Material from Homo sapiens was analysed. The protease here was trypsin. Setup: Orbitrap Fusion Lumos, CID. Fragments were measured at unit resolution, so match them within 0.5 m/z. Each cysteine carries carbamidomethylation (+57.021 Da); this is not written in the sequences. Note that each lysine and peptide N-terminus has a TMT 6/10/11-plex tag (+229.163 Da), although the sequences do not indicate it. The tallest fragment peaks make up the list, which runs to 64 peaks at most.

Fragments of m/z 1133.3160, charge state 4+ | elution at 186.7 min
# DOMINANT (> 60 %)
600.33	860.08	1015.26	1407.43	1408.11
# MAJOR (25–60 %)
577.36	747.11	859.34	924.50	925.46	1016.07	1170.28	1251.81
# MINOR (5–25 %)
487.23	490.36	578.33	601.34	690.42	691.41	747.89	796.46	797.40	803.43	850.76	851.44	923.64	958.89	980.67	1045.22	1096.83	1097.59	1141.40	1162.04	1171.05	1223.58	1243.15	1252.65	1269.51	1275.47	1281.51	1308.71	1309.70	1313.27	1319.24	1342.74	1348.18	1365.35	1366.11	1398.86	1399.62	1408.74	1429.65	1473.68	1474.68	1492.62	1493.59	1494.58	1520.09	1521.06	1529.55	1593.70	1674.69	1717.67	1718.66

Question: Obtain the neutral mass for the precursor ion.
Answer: Take the m/z, subtract 1.00728, multiply what remains by 4, and you get 4529.235 Da.

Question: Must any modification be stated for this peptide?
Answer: No reportable modification.

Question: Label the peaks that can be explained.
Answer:
b2: 487.23
y2: 490.36
y3: 577.36
y3 13C: 578.33
b3: 600.33
b3 13C: 601.34
y4: 690.42
y4 13C: 691.41
y11++: 747.11
b5: 796.46
b5 13C: 797.40
y5: 803.43
y13++: 859.34
y14++: 923.64
b6: 924.50
b6 13C: 925.46
y15++: 980.67
b16++: 1015.26
y16++: 1045.22
b17++: 1096.83
y18++: 1170.28
b9: 1223.58
y19++: 1251.81
y9: 1308.71
y9 13C: 1309.70
y21++: 1365.35
b22++: 1407.43
y22++: 1429.65
b11: 1473.68
y11: 1492.62
y11 13C: 1493.59
b24++ or y24-H2O++: 1520.09
y24++: 1529.55

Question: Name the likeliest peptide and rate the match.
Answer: QEIPVQPTTSYSIQNLYSYENQPQPSDECTLLSNK, 99%